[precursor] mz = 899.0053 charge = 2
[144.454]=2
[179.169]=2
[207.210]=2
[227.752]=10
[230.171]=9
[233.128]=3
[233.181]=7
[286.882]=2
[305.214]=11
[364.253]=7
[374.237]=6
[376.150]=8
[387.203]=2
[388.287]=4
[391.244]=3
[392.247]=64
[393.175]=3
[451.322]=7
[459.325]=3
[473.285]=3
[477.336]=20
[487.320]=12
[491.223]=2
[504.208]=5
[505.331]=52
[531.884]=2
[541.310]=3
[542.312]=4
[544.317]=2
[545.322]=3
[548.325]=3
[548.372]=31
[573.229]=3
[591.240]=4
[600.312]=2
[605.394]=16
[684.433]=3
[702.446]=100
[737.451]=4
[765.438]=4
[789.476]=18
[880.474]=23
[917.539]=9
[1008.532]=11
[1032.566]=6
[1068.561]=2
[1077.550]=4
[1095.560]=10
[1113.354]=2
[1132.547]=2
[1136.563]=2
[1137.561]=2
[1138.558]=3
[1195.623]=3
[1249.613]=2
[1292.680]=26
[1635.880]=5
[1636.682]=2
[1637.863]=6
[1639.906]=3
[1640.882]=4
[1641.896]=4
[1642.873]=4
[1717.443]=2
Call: [TMTpro]-SIPYDQSPGPK[TMTpro]
ID confidence: 0.99
Mods: a TMTpro tag on the N-terminus and a TMTpro tag on K11; Formula: C69[13C]14H131N15[15N]4O24; Error: -0.3 ppm; Share of listed intensity explained: 76%; From protein: Growth hormone-inducible transmembrane protein (GHITM, Q9H3K2); Species: Homo sapiens; Precursor neutral mass: 1795.996 Da; Order not fixed by the main ion series: none
Peak annotations:
- 451.322: y1
- 548.372: y2
- 605.394: y3
- 702.446: y4
- 789.476: y5
- 917.539: y6
- 1032.566: y7
- 1195.623: y8
- 1292.680: y9
- 392.247: b1
- 505.331: b2
- 880.474: b5
- 1008.532: b6
- 1095.560: b7
- 684.433: y4-H2O
- 487.320: b2-H2O
- 1077.550: b7-H2O
- 364.253: a1
- 477.336: a2
- 376.150: int PYD
- 504.208: int PYDQ
- 591.240: int PYDQS
- 305.214: tag ion

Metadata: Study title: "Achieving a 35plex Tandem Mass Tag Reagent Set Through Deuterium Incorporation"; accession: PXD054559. The sample analysed here came from Homo sapiens. Peptides were generated by digestion with trypsin. These are HCD spectra.